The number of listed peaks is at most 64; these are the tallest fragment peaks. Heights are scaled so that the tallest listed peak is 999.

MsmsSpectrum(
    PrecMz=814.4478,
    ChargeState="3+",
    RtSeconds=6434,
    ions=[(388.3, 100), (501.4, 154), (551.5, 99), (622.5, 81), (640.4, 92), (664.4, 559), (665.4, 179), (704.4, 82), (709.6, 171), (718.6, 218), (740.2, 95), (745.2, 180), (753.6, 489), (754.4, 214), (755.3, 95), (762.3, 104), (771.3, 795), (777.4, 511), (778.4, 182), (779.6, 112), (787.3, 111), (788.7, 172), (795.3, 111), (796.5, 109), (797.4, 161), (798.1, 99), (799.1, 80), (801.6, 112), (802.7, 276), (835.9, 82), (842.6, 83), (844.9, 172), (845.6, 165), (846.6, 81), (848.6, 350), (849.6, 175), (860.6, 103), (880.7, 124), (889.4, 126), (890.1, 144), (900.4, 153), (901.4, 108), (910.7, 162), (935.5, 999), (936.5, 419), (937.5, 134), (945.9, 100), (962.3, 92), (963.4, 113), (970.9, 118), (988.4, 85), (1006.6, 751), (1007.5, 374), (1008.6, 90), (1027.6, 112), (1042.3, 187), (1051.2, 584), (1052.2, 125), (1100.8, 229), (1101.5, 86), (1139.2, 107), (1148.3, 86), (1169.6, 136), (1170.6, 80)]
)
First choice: IKVPIAMFGGSGNYASALYIAAVK
P(correct): 0.99
Modified residues: none | Formula: C114H181N27O30S | Mass error: +1.1 ppm | Intensity explained: 69% | Bond coverage: 15 of 23 | Protein match: ATP synthase subunit O, mitochondrial (KIW84_055786, A0A9D5AKD5) | Residues: 54-77 | Species: Pisum sativum | Precursor neutral mass: 2440.322 Da | Residues whose order the peaks leave open: I1-K2, P4-I5, G9-N13, A21-V23
Ion assignments: y4 at 388.3, y5 at 501.4, b11++ or b5 at 551.5, b6 at 622.5, y6 at 664.4, y6 isotope at 665.4, b14++ at 718.6, b15++ or b7 at 753.6, y16++ at 771.3, y7 at 777.4, y7 isotope at 778.4, b16++ at 797.4, y17++ at 844.9, y8 at 848.6, y8 isotope at 849.6, b18++ at 889.4, b8 at 900.4, b8 isotope at 901.4, y18++ at 910.7, y9 at 935.5, y9 isotope at 936.5, y19++ at 945.9, b19++ at 970.9, y10 at 1006.6, y10 isotope at 1007.5, b20++ at 1027.6, y21++ at 1051.2, y22++ at 1100.8, b23-H2O++ at 1139.2, b23++ at 1148.3, y11 at 1169.6, y11 isotope at 1170.6

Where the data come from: The sample was prepared from Lathyrus oleraceus. The sample: strain: k-3358 (low responsive); material: root; treatment: non-inoculated control; time: 4 weeks growth; medium: non-sterile soil. The peptides come from proteins digested with trypsin. Run on LTQ Orbitrap, fragmented with CID. Fragment masses are of low resolution, good to about 0.5 m/z.